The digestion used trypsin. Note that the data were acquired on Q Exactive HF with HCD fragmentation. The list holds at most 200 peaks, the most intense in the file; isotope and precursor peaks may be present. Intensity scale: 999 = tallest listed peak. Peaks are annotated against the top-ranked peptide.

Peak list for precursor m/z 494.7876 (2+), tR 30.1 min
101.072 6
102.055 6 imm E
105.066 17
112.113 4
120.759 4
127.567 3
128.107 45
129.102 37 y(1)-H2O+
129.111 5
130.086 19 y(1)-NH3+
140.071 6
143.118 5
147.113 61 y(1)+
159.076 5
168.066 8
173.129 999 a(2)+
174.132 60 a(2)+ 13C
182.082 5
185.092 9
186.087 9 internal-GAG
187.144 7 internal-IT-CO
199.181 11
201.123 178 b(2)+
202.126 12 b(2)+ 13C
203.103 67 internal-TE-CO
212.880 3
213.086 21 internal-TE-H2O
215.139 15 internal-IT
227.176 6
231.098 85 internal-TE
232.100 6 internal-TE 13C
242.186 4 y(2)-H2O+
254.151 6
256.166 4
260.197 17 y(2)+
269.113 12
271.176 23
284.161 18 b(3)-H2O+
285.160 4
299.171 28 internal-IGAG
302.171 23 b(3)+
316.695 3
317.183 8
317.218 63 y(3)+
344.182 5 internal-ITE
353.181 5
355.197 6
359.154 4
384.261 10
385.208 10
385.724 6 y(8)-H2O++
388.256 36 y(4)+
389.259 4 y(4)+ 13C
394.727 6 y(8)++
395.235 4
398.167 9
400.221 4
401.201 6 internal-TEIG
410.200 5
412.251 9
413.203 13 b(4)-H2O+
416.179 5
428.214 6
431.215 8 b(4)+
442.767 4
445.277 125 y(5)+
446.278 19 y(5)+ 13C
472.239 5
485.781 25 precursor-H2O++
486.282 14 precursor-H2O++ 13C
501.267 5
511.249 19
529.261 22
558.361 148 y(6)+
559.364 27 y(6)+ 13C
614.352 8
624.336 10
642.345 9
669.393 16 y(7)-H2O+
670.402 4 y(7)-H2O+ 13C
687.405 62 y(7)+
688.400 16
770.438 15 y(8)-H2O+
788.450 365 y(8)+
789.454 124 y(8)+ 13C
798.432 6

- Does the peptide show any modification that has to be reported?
  No modifications to list.

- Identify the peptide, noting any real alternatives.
  SITEIGAGLK (prob. 0.99)

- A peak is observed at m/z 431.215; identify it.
  m/z 431.215 is identified as b(4)+, representing the first 4 residues (SITE), charge 1+.

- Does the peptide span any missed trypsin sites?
  Missed cleavages: none.

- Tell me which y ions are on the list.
  y1, y2, y3, y4, y5, y6, y7 and y8.

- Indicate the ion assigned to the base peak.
  The peak at m/z 173.129 is assigned to a(2)+, which represents the first 2 residues (SI), charge 1+, minus CO.